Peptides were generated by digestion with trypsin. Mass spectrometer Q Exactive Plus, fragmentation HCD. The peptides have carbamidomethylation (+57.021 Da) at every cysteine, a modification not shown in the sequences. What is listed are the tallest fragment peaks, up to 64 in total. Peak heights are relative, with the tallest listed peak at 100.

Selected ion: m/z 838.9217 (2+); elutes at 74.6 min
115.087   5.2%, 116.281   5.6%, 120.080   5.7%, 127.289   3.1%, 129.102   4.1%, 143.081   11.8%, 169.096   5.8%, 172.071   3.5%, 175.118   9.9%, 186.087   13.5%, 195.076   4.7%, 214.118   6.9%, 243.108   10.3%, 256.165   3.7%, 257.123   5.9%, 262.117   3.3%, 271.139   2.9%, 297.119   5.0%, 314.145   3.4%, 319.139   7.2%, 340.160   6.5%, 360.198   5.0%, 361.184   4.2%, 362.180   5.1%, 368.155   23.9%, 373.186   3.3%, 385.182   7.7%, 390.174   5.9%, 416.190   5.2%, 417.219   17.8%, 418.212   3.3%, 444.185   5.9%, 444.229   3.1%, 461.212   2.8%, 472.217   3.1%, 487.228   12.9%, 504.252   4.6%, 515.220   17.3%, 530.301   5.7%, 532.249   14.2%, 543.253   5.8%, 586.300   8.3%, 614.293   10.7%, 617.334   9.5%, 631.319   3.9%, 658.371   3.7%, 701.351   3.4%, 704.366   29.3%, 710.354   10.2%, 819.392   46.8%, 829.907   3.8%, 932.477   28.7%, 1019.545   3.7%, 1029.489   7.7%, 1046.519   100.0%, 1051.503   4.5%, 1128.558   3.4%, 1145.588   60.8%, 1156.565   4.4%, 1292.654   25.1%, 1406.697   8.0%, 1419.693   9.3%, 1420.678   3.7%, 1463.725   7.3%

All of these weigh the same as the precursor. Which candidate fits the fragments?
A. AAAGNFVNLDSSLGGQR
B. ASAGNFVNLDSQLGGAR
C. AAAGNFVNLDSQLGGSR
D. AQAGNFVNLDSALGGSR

A; AAAGNFVNLDSSLGGQR. Ion matches (b and y): 19 for A, 2 for B, 16 for C and 3 for D.

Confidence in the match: very strong
Peak labels: y1 +R (175.118); y3 +GQ (360.198); y4 +G (417.219); y5 +L (530.301); y6 +S (617.334); y7 +S (704.366); y8 +D (819.392); y9 +L (932.477); y10 +N (1046.519); y11 +V (1145.588); y12 +F (1292.654); y13 +N (1406.697); y14 +G (1463.725); b2 +AA (143.081); b3 +A (214.118); b4 +G (271.139); b5 +N (385.182); b6 +F (532.249); b7 +V (631.319); y10-NH3 (1029.489); y11-NH3 (1128.558); b5-NH3 (368.155); b6-NH3 (515.220); b7-NH3 (614.293); a2 (115.087); a6 (504.252); p-H2O²⁺ (829.907); internal GN (172.071); internal GQ (186.087); internal AGN (243.108); internal NF (262.117); internal AAGN (314.145); internal GNF (319.139); internal NFV (361.184); internal AGNF (390.174); imm F (120.080)